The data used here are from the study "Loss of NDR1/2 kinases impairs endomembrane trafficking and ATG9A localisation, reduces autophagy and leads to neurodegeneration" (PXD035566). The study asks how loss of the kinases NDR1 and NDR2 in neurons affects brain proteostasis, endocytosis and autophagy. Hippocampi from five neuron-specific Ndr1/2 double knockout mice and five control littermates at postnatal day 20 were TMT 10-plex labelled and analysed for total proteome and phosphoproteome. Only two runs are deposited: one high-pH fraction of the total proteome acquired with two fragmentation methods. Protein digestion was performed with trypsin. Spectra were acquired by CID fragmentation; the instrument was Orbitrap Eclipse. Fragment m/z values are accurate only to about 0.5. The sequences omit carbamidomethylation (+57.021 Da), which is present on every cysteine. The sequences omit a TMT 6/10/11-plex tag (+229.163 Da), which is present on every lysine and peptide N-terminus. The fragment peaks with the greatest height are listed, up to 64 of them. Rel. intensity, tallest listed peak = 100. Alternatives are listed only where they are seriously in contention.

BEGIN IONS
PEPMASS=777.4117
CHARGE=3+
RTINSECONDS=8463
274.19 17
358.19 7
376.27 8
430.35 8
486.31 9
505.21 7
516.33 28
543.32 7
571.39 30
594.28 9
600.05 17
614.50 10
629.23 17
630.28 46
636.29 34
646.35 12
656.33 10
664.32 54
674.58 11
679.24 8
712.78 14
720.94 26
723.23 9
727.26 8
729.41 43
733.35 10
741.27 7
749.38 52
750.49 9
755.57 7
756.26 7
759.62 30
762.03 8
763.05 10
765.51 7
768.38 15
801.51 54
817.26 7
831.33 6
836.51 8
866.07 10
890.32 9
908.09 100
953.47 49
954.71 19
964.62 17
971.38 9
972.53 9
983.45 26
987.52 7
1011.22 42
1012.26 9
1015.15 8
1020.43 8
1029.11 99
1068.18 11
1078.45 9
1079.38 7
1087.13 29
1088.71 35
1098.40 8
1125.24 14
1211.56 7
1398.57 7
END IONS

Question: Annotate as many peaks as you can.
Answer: y2 = 274.19, b1 = 358.19, y4 = 516.33, b7++ = 543.32, b8++ = 600.05, b9++ = 656.33, b10++ = 720.94, b4 = 729.41, y13++ = 801.51, y14++ = 866.07, y7 = 890.32, b13++ = 908.09, b14++ = 964.62, b15++ = 1029.11, b16++ = 1078.45

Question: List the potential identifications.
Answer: QLEEARELLEQMDLEVR
Estimated confidence: firm

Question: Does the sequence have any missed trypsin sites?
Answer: Count: 1. Location: after R6.

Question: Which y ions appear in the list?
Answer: y2, y4, y7, y13 and y14.